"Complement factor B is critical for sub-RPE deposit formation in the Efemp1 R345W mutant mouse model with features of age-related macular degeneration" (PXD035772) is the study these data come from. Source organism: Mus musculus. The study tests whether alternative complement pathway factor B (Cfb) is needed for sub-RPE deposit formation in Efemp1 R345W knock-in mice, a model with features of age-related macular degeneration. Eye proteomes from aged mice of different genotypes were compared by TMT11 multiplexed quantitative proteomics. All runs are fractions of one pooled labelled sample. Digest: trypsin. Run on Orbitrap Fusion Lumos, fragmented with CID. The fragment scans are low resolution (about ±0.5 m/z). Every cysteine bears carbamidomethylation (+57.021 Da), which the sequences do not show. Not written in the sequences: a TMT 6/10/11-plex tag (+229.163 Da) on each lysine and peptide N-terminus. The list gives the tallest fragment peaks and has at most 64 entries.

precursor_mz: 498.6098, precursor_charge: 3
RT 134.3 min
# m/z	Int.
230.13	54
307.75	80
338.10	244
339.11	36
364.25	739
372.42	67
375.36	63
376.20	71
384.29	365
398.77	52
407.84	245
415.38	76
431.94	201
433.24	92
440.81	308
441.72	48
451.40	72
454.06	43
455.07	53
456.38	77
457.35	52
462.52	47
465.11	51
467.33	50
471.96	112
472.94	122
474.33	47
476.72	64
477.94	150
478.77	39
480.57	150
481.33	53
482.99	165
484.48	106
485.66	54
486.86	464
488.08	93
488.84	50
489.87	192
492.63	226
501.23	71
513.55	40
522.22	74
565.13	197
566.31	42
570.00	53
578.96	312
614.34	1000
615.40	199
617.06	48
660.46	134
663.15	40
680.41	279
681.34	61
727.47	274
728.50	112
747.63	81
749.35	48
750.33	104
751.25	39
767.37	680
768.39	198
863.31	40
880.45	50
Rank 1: AAEILSDNIYR
Reliability: very high
Modifications: only the fixed ones
Molecular formula: C63[13C]4H109N16[15N]O21
Monoisotopic mass: 1492.8088 Da
Error: -0.9 ppm
Backbone bonds with an ion: 7 of 10
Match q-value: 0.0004
Protein's organism: Mus musculus
Measured neutral mass: 1492.808 Da
Order not fixed by the main ion series: A1-E3, D7-N8
Interpreted peaks: y(2)+ 338.10, b(5)++ 364.25, y(6)++ 384.29, b(6)++ 407.84, y(7)-H2O++ 431.94, y(3)-H2O+ 433.24, y(7)++ 440.81, y(3)+ 451.40, precursor-H2O+++ 492.63, b(3)+ 501.23, b(9)++ 578.96, b(4)+ 614.34, b(4)+ 13C 615.40, b(10)++ 660.46, y(5)+ 680.41, y(5)+ 13C 681.34, b(5)+ 727.47, b(5)+ 13C 728.50, y(6)-H2O+ 749.35, y(6)-NH3+ 750.33, y(6)-NH3+ 13C 751.25, y(6)+ 767.37, y(6)+ 13C 768.39, y(7)+ 880.45